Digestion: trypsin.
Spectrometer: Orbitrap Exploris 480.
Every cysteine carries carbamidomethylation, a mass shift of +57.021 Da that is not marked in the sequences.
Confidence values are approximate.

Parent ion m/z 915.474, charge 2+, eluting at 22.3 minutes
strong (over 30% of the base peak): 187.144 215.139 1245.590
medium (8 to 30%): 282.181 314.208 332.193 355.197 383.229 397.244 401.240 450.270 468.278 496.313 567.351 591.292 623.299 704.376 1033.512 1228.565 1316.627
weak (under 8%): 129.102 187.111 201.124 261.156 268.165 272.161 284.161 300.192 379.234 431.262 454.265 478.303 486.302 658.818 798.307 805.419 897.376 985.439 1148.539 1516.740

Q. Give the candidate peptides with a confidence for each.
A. TLVSLAPDNNTLCVANK
Assignment confidence: very strong, 99%
Runners-up: n/a

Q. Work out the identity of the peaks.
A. y1-H2O 129.10; a2 187.14; int. SL 201.12; b2 215.14; y2 261.16; int. SLA 272.16; int. LAP 282.18; int. LVS 300.19; b3 314.21; y3 332.19; b4-H2O 383.23; b4 401.24; y4 431.26; b5-H2O 496.31; b6-H2O 567.35; y5 591.29; y11++ 623.30; y12++ 658.82; y6 704.38; y7 805.42; y9 1033.51; y10 1148.54; y11-NH3 1228.57; y11 1245.59; y12 1316.63; y14 1516.74

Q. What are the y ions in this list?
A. y2, y3, y4, y5, y6, y7, y9, y10, y11, y12 and y14.